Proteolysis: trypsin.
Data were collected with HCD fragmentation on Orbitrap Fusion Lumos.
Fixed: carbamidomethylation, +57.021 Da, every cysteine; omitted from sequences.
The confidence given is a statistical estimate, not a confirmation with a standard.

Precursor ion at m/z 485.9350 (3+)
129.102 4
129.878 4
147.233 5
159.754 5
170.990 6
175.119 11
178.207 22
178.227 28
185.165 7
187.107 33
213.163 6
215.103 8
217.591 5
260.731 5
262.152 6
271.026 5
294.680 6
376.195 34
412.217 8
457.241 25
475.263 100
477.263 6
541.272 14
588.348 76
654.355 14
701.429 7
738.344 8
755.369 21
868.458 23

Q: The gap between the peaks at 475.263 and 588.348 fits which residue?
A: Subtraction gives 113.085, which matches the residue mass of leucine or isoleucine (L/I) (113.084).

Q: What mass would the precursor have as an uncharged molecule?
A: The value is 1454.783 Da, the product of (m/z − 1.00728) and 3.

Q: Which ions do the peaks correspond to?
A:
* 175.119 = y1 +R
* 262.152 = y2 +S
* 376.195 = y3 +N
* 475.263 = y4 +V
* 588.348 = y5 +L
* 294.680 = y5++
* 701.429 = y6 +I
* 215.103 = b2 +DV
* 457.241 = b3 +K[GG]
* 755.369 = b6 +PSN
* 868.458 = b7 +I
* 738.344 = b6-NH3
* 187.107 = a2
* 412.217 = internal-PSNI
* 541.272 = internal-K[GG]PSN

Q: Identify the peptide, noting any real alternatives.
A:
  DVK[GG]PSNILVNSR	99%

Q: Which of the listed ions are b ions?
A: b2, b3, b6 and b7.

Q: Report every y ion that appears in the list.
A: y1, y2, y3, y4, y5 and y6.

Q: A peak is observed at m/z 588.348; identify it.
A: That's y5 at m/z 588.348, in other words the last 5 residues (LVNSR), charge 1+.

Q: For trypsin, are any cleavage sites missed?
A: None were missed.